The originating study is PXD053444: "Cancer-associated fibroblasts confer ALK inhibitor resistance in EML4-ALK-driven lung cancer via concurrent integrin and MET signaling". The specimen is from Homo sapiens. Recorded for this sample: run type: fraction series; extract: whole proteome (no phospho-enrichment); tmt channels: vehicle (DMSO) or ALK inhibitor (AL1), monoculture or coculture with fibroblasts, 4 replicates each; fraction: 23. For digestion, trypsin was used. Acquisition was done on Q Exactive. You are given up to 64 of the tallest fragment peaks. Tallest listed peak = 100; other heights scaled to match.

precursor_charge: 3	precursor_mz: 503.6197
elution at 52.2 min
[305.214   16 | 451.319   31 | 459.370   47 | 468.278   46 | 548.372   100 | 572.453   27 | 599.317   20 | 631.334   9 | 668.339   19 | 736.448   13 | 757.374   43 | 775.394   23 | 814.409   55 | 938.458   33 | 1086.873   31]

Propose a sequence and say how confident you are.
(+304.21)-YMSQFPK(+304.21)
Estimated confidence: very strong, 99%

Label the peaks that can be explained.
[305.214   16 cleaved tag | 451.319   31 y1+ | 459.370   47 n/a | 468.278   46 b1+ | 548.372   100 y2+ | 572.453   27 n/a | 599.317   20 b2+ | 631.334   9 n/a | 668.339   19 b3-H2O+ | 736.448   13 n/a | 757.374   43 n/a | 775.394   23 n/a | 814.409   55 b4+ | 938.458   33 n/a | 1086.873   31 n/a]

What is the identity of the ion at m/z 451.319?
The peak at m/z 451.319 is y1+: the last residue (K), charge 1+.

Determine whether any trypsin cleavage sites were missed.
None were missed.

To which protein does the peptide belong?
Polypeptide N-acetylgalactosaminyltransferase 5 (GALNT5, Q7Z7M9), residues 550 to 556.